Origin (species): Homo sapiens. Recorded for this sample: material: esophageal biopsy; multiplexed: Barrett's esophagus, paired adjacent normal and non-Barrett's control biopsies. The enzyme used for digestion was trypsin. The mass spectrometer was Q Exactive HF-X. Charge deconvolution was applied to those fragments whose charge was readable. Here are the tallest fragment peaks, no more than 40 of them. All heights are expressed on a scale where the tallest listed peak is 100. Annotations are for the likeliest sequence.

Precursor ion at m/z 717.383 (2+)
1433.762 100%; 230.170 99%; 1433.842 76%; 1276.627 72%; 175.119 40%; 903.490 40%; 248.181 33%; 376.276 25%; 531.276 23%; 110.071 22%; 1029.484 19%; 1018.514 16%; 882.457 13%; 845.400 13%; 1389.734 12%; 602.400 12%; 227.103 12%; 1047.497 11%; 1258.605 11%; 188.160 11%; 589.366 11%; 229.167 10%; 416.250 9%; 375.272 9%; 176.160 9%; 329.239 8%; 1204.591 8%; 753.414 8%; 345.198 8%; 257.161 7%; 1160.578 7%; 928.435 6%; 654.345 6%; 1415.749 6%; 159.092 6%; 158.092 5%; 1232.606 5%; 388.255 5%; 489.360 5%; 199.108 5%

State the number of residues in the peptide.
Residues: 10.

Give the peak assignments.
158.092: y1-NH3 | 159.092: imm(W) | 175.119: y1 | 230.170: intact tag | 257.161: y2-NH3 | 388.255: a1 | 416.250: b1 | 531.276: b2 | 589.366: y5 | 845.400: b5 | 903.490: y8 | 928.435: b6-H2O | 1018.514: y9 | 1029.484: b7-H2O | 1047.497: b7 | 1160.578: b8 | 1433.762: precursor

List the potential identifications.
  (+229.16)-WDGQETTLVR - firm, 99%

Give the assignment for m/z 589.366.
The peak at m/z 589.366 is y5: the last 5 residues (TTLVR), charge 1+.

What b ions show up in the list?
b1, b2, b5, b7 and b8.

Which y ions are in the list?
y1, y5, y8 and y9.

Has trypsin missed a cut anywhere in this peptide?
No missed cleavages.